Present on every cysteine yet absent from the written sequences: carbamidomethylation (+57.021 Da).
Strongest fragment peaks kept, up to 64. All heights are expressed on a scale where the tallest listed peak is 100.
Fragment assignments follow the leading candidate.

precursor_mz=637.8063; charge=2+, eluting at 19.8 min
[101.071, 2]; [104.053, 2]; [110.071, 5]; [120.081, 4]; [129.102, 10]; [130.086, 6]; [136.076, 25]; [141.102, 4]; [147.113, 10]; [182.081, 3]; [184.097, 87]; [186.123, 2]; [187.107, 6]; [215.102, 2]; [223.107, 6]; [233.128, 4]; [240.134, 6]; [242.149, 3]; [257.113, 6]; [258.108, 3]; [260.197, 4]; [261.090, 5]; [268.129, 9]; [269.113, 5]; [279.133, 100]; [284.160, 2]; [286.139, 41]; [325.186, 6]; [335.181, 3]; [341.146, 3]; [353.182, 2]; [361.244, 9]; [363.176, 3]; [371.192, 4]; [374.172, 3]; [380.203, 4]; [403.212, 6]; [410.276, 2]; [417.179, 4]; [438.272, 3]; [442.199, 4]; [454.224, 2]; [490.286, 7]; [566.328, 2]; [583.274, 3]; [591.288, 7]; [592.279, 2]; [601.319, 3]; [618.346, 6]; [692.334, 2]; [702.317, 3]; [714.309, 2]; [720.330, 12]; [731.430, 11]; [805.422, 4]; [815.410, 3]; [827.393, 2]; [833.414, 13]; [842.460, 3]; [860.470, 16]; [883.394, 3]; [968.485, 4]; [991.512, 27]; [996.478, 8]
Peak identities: a2 101.071, Imm-H 110.071, Imm-Y 136.076, y1 182.081, y2 279.133, a4 335.181, b4 363.176, y3 442.199, b5 591.288, a6 692.334, b6-H2O 702.317, b6 720.330, a7 805.422, b7-H2O 815.410, b7 833.414, a8 968.485, b8 996.478
Top candidate: AGPHK(succ)EIYPY, 0.90
Modified residues: succinylation on K5
Monoisotopic mass: 1273.5979 Da
Intensity explained: 36%

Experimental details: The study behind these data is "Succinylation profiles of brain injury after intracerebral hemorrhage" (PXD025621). The sample was taken from Mus musculus. Experimental condition: strain: C57BL/6; material: brain tissue; treatment: sham (saline injection); time: 3 days after surgery; extract: succinyllysine-enriched peptides. Proteolysis was carried out with trypsin. Recorded with HCD fragmentation (instrument: Q Exactive HF).